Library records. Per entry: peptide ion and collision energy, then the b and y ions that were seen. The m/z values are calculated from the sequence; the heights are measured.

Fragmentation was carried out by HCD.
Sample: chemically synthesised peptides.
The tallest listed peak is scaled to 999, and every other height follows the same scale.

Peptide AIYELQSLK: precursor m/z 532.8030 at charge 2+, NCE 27
(147.113, 178) (y1)
(185.128, 337) (b2)
(260.197, 42) (y2)
(347.229, 45) (y3)
(440.742, 248) (y7(2+))
(497.284, 95) (y8(2+))
(588.372, 172) (y5)
(590.318, 58) (b5)
(717.414, 258) (y6)
(880.477, 999) (y7)

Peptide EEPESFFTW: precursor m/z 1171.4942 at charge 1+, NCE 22
(205.097, 10) (y1)
(259.092, 19) (b2)
(306.145, 45) (y2)
(356.145, 13) (b3)
(453.213, 43) (y3)
(485.188, 34) (b4)
(572.220, 68) (b5)
(600.282, 63) (y4)
(687.314, 79) (y5)
(719.288, 309) (b6)
(866.357, 680) (b7)
(913.409, 999) (y7)
(967.404, 570) (b8)

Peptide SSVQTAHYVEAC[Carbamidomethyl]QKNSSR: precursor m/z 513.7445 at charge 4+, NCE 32
(175.071, 588) (b2)
(175.119, 171) (y1)
(262.151, 34) (y2)
(274.140, 37) (b3)
(296.164, 60) (y5(2+))
(349.183, 111) (y3)
(360.193, 36) (y6(2+))
(402.198, 21) (b4)
(440.209, 154) (y7(2+))
(447.879, 29) (y11(3+))
(463.226, 562) (y4)
(475.727, 414) (y8(2+))
(487.241, 45) (b9(2+))
(493.565, 525) (y12(3+))
(517.244, 167) (y13(3+))
(540.249, 287) (y9(2+))
(550.927, 632) (y14(3+))
(551.762, 19) (b10(2+))
(574.283, 33) (b6)
(589.783, 416) (y10(2+))
(591.321, 320) (y5)
(593.613, 573) (y15(3+))
(597.609, 31) (b16(3+))
(626.636, 999) (y16(3+))
(655.646, 363) (y17(3+))
(671.314, 691) (y11(2+))
(711.342, 28) (b7)
(719.379, 192) (y6)
(739.844, 543) (y12(2+))
(775.362, 334) (y13(2+))
(825.886, 515) (y14(2+))
(879.410, 148) (y7)
(889.916, 134) (y15(2+))
(950.447, 125) (y8)
(1079.490, 122) (y9)
(1178.558, 82) (y10)
(1341.622, 61) (y11)

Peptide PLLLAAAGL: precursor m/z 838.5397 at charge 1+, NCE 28
(132.102, 3) (y1)
(189.123, 14) (y2)
(211.144, 266) (b2)
(260.160, 32) (y3)
(324.228, 814) (b3)
(331.198, 32) (y4)
(402.235, 52) (y5)
(437.312, 525) (b4)
(508.349, 759) (b5)
(515.319, 103) (y6)
(579.386, 999) (b6)
(628.403, 41) (y7)
(650.424, 641) (b7)
(707.445, 214) (b8)
(741.487, 3) (y8)

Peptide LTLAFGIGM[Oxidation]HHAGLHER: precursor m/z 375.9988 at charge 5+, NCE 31
(175.119, 590) (y1)
(215.139, 447) (b2)
(221.114, 299) (y3(2+))
(304.162, 342) (y2)
(306.167, 29) (y5(2+))
(319.499, 274) (y8(3+))
(328.223, 175) (b3)
(341.685, 159) (y6(2+))
(368.510, 35) (y9(3+))
(387.517, 393) (y10(3+))
(399.260, 212) (b4)
(410.215, 661) (y7(2+))
(441.220, 384) (y3)
(478.744, 518) (y8(2+))
(479.255, 266) (b14(3+))
(552.262, 39) (y9(2+))
(554.305, 89) (y4)
(580.773, 426) (y10(2+))
(603.350, 38) (b6)
(611.326, 592) (y5)
(665.825, 135) (y12(2+))
(682.363, 999) (y6)
(819.422, 626) (y7)
(956.481, 41) (y8)

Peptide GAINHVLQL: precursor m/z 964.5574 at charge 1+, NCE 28
(493.252, 516) (b5)
(592.320, 999) (b6)
(609.372, 114) (y5)
(705.404, 523) (b7)
(723.415, 89) (y6)
(833.463, 395) (b8)
(836.499, 45) (y7)

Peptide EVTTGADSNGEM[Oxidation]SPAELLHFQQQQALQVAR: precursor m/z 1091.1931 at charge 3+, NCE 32
(175.119, 892) (y1)
(229.118, 706) (b2)
(246.156, 453) (y2)
(330.166, 181) (b3)
(345.224, 422) (y3)
(473.283, 579) (y4)
(586.367, 254) (y5)
(657.404, 350) (y6)
(727.387, 486) (y12(2+))
(783.929, 227) (y13(2+))
(785.463, 345) (y7)
(904.992, 151) (y15(2+))
(913.521, 429) (y8)
(989.037, 999) (y17(2+))
(1032.553, 773) (y18(2+))
(1041.580, 505) (y9)
(1106.071, 294) (y19(2+))
(1169.639, 741) (y10)
(1199.103, 559) (y21(2+))
(1299.640, 231) (y23(2+))
(1316.707, 819) (y11)
(1453.766, 792) (y12)
(1566.850, 325) (y13)
(1679.934, 165) (y14)

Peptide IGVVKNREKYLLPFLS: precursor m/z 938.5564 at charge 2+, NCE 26
(171.113, 24) (b2)
(219.134, 53) (y2)
(270.181, 61) (b3)
(366.202, 22) (y3)
(369.250, 26) (b4)
(463.255, 999) (y4)
(576.339, 155) (y5)
(650.890, 52) (b11(2+))
(707.432, 555) (b12(2+))
(755.959, 144) (b13(2+))
(829.493, 367) (b14(2+))
(886.035, 800) (b15(2+))
(896.531, 50) (b8)
(1024.626, 85) (b9)
(1187.690, 64) (b10)
(1300.774, 152) (b11)
(1413.858, 681) (b12)

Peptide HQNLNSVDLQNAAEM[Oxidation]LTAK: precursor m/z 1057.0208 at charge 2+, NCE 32
(147.113, 198) (y1)
(218.150, 207) (y2)
(266.125, 999) (b2)
(319.198, 330) (y3)
(380.168, 300) (b3)
(432.282, 178) (y4)
(493.252, 359) (b4)
(511.257, 86) (b9(2+))
(579.317, 215) (y5)
(607.295, 287) (b5)
(632.307, 117) (b11(2+))
(667.826, 371) (b12(2+))
(694.327, 155) (b6)
(708.360, 119) (y6)
(779.397, 116) (y7)
(793.395, 165) (b7)
(850.434, 88) (y8)
(908.422, 378) (b8)
(964.477, 149) (y9)
(1021.506, 275) (b9)
(1092.535, 135) (y10)
(1149.565, 158) (b10)
(1205.620, 183) (y11)
(1263.608, 124) (b11)
(1320.646, 151) (y12)
(1334.645, 189) (b12)
(1405.682, 92) (b13)
(1506.747, 84) (y14)
(1534.724, 112) (b14)
(1620.790, 94) (y15)
(1847.917, 86) (y17)

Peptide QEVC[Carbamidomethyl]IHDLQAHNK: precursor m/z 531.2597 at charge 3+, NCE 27
(147.113, 39) (y1)
(199.611, 9) (y3(2+))
(235.130, 11) (y4(2+))
(258.108, 72) (b2)
(261.156, 121) (y2)
(355.701, 61) (y6(2+))
(357.177, 37) (b3)
(398.215, 67) (y3)
(413.214, 50) (y7(2+))
(441.692, 9) (b7(2+))
(469.252, 123) (y4)
(481.744, 301) (y8(2+))
(498.234, 19) (b8(2+))
(538.286, 334) (y9(2+))
(597.310, 99) (y5)
(618.301, 999) (y10(2+))
(666.312, 22) (b11(2+))
(667.835, 648) (y11(2+))
(710.394, 92) (y6)
(723.333, 105) (b12(2+))
(732.357, 144) (y12(2+))
(767.350, 17) (b6)
(825.421, 140) (y7)
(962.480, 49) (y8)

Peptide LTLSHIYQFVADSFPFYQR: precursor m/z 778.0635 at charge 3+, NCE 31
(175.119, 599) (y1)
(215.139, 187) (b2)
(355.685, 206) (y5(2+))
(478.764, 269) (b8(2+))
(552.298, 320) (b9(2+))
(552.314, 320) (b5)
(613.309, 176) (y4)
(615.301, 129) (y10(2+))
(665.398, 228) (b6)
(710.362, 999) (y5)
(828.461, 314) (b7)
(857.430, 249) (y6)
(944.462, 351) (y7)
(956.520, 703) (b8)
(1059.526, 354) (y17(2+))
(1103.588, 713) (b9)
(1130.526, 480) (y9)
(1202.657, 237) (b10)
(1273.694, 195) (b11)

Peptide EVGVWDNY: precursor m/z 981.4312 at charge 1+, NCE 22
(182.081, 2) (y1)
(229.118, 14) (b2)
(286.140, 58) (b3)
(296.124, 123) (y2)
(385.208, 266) (b4)
(411.151, 55) (y3)
(571.287, 403) (b5)
(597.230, 999) (y4)
(686.314, 242) (b6)
(696.299, 64) (y5)
(753.320, 216) (y6)
(800.357, 191) (b7)
(852.389, 15) (y7)